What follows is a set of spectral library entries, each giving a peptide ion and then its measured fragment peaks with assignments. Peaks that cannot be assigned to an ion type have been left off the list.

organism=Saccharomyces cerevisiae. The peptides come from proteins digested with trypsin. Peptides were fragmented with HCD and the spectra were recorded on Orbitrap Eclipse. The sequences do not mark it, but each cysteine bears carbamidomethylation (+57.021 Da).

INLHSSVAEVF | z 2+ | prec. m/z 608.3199
BEGIN PEAKS
(166.086; 26) y1
(200.138; 38) a2
(228.134; 20) b2
(265.155; 14) y2
(478.276; 11) b4
(634.333; 7) b6-H2O
(733.400; 13) b7-H2O
(751.409; 16) b7
(822.444; 26) b8
(933.484; 14) b9-H2O
(951.487; 100) b9
(1050.551; 11) b10
END PEAKS
Reliability: almost certain, 99%

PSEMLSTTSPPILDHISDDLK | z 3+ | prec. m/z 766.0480
BEGIN PEAKS
(157.096; 11) a2
(167.080; 4) b2-H2O
(185.090; 18) b2
(201.123; 5) internal LS
(242.185; 5) y2-H2O
(260.196; 46) y2
(296.124; 19) b3-H2O
(314.134; 35) b3
(342.201; 26) internal ILD
(348.122; 9) internal SEM
(375.223; 8) y3
(417.177; 10) a4
(445.174; 40) b4
(530.262; 10) a5
(540.247; 5) b5-H2O
(558.258; 18) b5
(577.276; 13) y5
(627.279; 8) b6-H2O
(633.340; 5) y11(2+)
(681.865; 100) y12(2+)
(690.369; 8) y6
(725.383; 19) y13(2+)
(775.896; 7) y14(2+)
(827.428; 21) y7
(869.939; 24) y16(2+)
(916.399; 10) b9-H2O
(926.488; 8) y17(2+)
(926.982; 13) y17(2+) 13C
(942.448; 14) y8
(1055.535; 21) y9
(1265.668; 32) y11
(1344.695; 6) y12-H2O
(1362.718; 53) y12
(1449.750; 9) y13
END PEAKS
Reliability: almost certain, 99%

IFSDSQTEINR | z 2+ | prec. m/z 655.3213
BEGIN PEAKS
(175.117; 9) y1
(233.164; 42) a2
(261.159; 14) b2
(289.159; 6) y2
(402.246; 7) y3
(632.336; 13) y5
(760.390; 10) y6
(847.425; 21) y7
(962.457; 14) y8
(1031.474; 4) y9-H2O
(1032.460; 6) y9-NH3
(1049.483; 100) y9
END PEAKS
Reliability: almost certain, 99%